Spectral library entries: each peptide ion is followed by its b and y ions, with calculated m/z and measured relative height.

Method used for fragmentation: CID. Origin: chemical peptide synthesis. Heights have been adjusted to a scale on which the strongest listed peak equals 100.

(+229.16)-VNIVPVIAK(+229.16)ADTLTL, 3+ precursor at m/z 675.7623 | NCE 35
(233.150) 9 (y2)
(346.234) 3 (y3)
(447.281) 3 (y4)
(531.324) 3 (y8++)
(556.366) 4 (b3)
(562.308) 9 (y5)
(587.866) 3 (y9++)
(633.345) 6 (y6)
(637.400) 6 (y10++)
(655.434) 13 (b4)
(685.926) 4 (y11++)
(696.971) 14 (b9++)
(732.489) 23 (b10++)
(790.003) 12 (b11++)
(840.527) 32 (b12++)
(851.555) 4 (b6)
(897.069) 100 (b13++)
(947.593) 4 (b14++)
(964.639) 1 (b7)
(990.603) 1 (y7)

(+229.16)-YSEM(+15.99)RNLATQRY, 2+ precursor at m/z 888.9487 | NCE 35
(393.234) 3 (b1)
(480.266) 3 (b2)
(584.798) 10 (y9++)
(609.308) 48 (b3)
(638.326) 3 (y5)
(692.836) 3 (y11++)
(751.410) 10 (y6)
(756.344) 7 (b4)
(798.412) 100 (b11++)
(865.453) 17 (y7)
(912.445) 7 (b5)
(1021.554) 7 (y8)
(1026.488) 3 (b6)
(1168.589) 21 (y9)

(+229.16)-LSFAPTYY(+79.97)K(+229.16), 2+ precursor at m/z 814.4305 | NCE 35
(343.254) 21 (b1)
(376.276) 15 (y1)
(430.286) 20 (b2)
(442.212) 1 (y4++)
(490.738) 3 (y5++)
(577.355) 47 (b3)
(619.305) 10 (y2)
(648.392) 96 (b4)
(745.445) 4 (b5)
(782.369) 25 (y3)
(846.492) 5 (b6)
(883.416) 13 (y4)
(980.469) 100 (y5)
(1009.556) 6 (b7)
(1051.506) 30 (y6)
(1198.575) 12 (y7)
(1252.585) 7 (b8)
(1285.607) 23 (y8)

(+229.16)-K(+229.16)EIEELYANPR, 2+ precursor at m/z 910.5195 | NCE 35
(272.172) 11 (y2)
(386.215) 6 (y3)
(457.252) 12 (y4)
(544.324) 50 (b5++)
(587.428) 58 (b1)
(600.866) 74 (b6++)
(620.315) 22 (y5)
(682.397) 70 (b7++)
(716.471) 64 (b2)
(717.916) 60 (b8++)
(733.399) 100 (y6)
(774.937) 88 (b9++)
(823.464) 28 (b10++)
(829.555) 28 (b3)
(862.442) 79 (y7)
(958.597) 72 (b4)
(991.484) 30 (y8)
(1087.640) 89 (b5)
(1104.568) 61 (y9)
(1200.724) 45 (b6)
(1233.611) 55 (y10)
(1363.787) 36 (b7)
(1434.824) 35 (b8)
(1548.867) 61 (b9)
(1645.920) 19 (b10)

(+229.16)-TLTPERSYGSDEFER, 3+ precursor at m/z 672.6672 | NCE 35
(304.162) 1 (y2)
(331.218) 6 (b1)
(444.302) 9 (b2)
(451.230) 22 (y3)
(464.277) 18 (b6++)
(501.712) 6 (y8++)
(507.793) 5 (b7++)
(545.350) 26 (b3)
(580.273) 54 (y4)
(589.324) 4 (b8++)
(617.835) 4 (b9++)
(623.278) 30 (y10++)
(642.402) 2 (b4)
(661.351) 8 (b10++)
(687.800) 1 (y11++)
(695.299) 4 (y5)
(718.865) 100 (b11++)
(736.326) 9 (y12++)
(771.445) 20 (b5)
(782.332) 9 (y6)
(783.386) 39 (b12++)
(786.850) 5 (y13++)
(839.353) 22 (y7)
(843.392) 16 (y14++)
(856.920) 15 (b13++)
(921.441) 72 (b14++)
(1002.416) 8 (y8)
(1089.448) 14 (y9)

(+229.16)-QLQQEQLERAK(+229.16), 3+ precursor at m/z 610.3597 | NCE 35
(188.642) 1 (y1++)
(302.211) 28 (y3++)
(358.229) 27 (b1)
(366.732) 2 (y4++)
(376.276) 25 (y1)
(423.274) 5 (y5++)
(447.313) 37 (y2)
(471.313) 24 (b2)
(487.303) 45 (y6++)
(551.825) 4 (y7++)
(599.371) 22 (b3)
(603.414) 3 (y3)
(615.854) 3 (y8++)
(679.883) 20 (y9++)
(691.883) 16 (b9++)
(727.430) 33 (b4)
(732.457) 2 (y4)
(736.425) 100 (y10++)
(845.541) 2 (y5)
(856.473) 39 (b5)
(973.599) 3 (y6)
(984.531) 14 (b6)
(1097.615) 5 (b7)
(1102.642) 2 (y7)
(1226.658) 10 (b8)
(1230.700) 2 (y8)

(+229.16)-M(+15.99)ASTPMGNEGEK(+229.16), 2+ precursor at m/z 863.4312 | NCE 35
(376.276) 21 (y1)
(377.206) 9 (b1)
(448.243) 5 (b2)
(505.318) 2 (y2)
(535.275) 10 (b3)
(545.774) 3 (y8++)
(562.340) 41 (y3)
(636.322) 27 (b4)
(675.332) 2 (y11++)
(691.382) 8 (y4)
(805.425) 5 (y5)
(921.437) 2 (b7)
(993.487) 3 (y7)
(1035.480) 3 (b8)
(1090.540) 100 (y8)
(1164.523) 15 (b9)
(1191.588) 16 (y9)
(1221.544) 1 (b10)
(1278.620) 15 (y10)
(1349.657) 19 (y11)
(1350.587) 21 (b11)

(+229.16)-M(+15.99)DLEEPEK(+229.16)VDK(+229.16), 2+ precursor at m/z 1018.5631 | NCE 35
(376.276) 74 (y1)
(377.206) 8 (b1)
(491.303) 13 (y2)
(492.233) 20 (b2)
(587.366) 19 (y6++)
(590.371) 6 (y3)
(605.317) 6 (b3)
(651.887) 11 (y7++)
(716.408) 4 (y8++)
(723.881) 4 (b8++)
(734.359) 25 (b4)
(772.950) 53 (y9++)
(773.415) 37 (b9++)
(830.464) 95 (y10++)
(863.402) 53 (b5)
(947.629) 29 (y4)
(960.455) 1 (b6)
(1076.672) 1 (y5)
(1089.497) 18 (b7)
(1173.724) 100 (y6)
(1302.767) 34 (y7)
(1431.810) 16 (y8)
(1446.755) 3 (b8)
(1544.894) 52 (y9)
(1545.823) 44 (b9)
(1659.921) 15 (y10)
(1660.850) 80 (b10)

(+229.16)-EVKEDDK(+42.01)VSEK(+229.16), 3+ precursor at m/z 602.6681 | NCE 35
(188.642) 2 (y1++)
(296.679) 1 (y3++)
(346.213) 3 (y4++)
(359.213) 2 (b1)
(376.276) 32 (y1)
(415.727) 2 (b5++)
(431.266) 4 (y5++)
(458.281) 2 (b2)
(473.240) 6 (b6++)
(488.779) 5 (y6++)
(505.318) 22 (y2)
(546.293) 4 (y7++)
(558.293) 46 (b7++)
(586.376) 20 (b3)
(592.350) 100 (y3)
(607.827) 3 (b8++)
(651.343) 12 (b9++)
(674.862) 2 (y9++)
(691.419) 26 (y4)
(715.419) 8 (b4)
(830.446) 6 (b5)
(861.524) 2 (y5)
(945.473) 13 (b6)
(976.551) 1 (y6)

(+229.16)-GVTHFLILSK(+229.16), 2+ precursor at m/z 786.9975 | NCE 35
(287.192) 15 (b1)
(376.276) 36 (y1)
(386.260) 39 (b2)
(442.763) 3 (b6++)
(463.308) 70 (y2)
(487.308) 32 (b3)
(499.305) 5 (b7++)
(543.847) 2 (y7++)
(576.392) 100 (y3)
(594.371) 2 (y8++)
(599.363) 1 (b9++)
(624.367) 52 (b4)
(689.476) 67 (y4)
(771.435) 67 (b5)
(802.560) 70 (y5)
(884.519) 71 (b6)
(949.628) 68 (y6)
(997.603) 80 (b7)
(1086.687) 47 (y7)
(1110.687) 48 (b8)
(1187.735) 45 (y8)
(1197.719) 9 (b9)
(1286.803) 5 (y9)